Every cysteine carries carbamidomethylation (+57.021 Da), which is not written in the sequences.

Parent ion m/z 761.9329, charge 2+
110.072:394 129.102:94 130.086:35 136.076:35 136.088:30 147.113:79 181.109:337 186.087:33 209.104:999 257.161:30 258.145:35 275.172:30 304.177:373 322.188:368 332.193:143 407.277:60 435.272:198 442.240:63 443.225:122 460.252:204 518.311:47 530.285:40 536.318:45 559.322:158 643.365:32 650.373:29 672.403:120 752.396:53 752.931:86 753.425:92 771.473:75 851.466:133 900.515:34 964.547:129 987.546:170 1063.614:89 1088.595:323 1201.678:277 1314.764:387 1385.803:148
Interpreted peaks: y1 +K at 147.113, y2 +Q at 275.172, y3 +G at 332.193, y4 +Q at 460.252, y5 +V at 559.322, y6 +L at 672.403, y7 +V at 771.473, y8 +E at 900.515, y9 +S at 987.546, y10 +T at 1088.595, y11 +L at 1201.678, y12 +L at 1314.764, y13 +A at 1385.803, b2 +HA at 209.104, b3 +L at 322.188, b4 +L at 435.272, b5 +T at 536.318, b7 +SE at 752.396, b8 +V at 851.466, b9 +L at 964.547, b10 +V at 1063.614, y1-H2O at 129.102, y1-NH3 at 130.086, y2-H2O at 257.161, y2-NH3 at 258.145, y4-H2O at 442.240, y4-NH3 at 443.225, b3-H2O at 304.177, b5-H2O at 518.311, a2 at 181.109, a4 at 407.277, precursor-H2O++ at 752.931, precursor-NH3++ at 753.425, internal QG at 186.087, immonium H at 110.072
ID: HALLTSEVLVQGQK
Confidence: 99%
Not ruled out: nothing close
PTMs: none; Chemical formula: C67H115N19O21; Calculated monoisotopic mass: 1521.8515 Da; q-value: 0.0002; Measured neutral mass: 1521.851 Da

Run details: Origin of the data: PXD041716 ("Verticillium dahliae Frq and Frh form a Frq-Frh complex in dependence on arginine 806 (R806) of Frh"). Taxonomy: Verticillium dahliae JR2. Conditions of this sample: strain: JR2; material: mycelium; medium: simulated xylem medium; time: 2 days; extract: GFP pull-down eluate. Proteolysis: trypsin. The spectra were recorded on Q Exactive HF. Processing: isotope clusters collapsed and converted to charge 1; other peaks left as measured.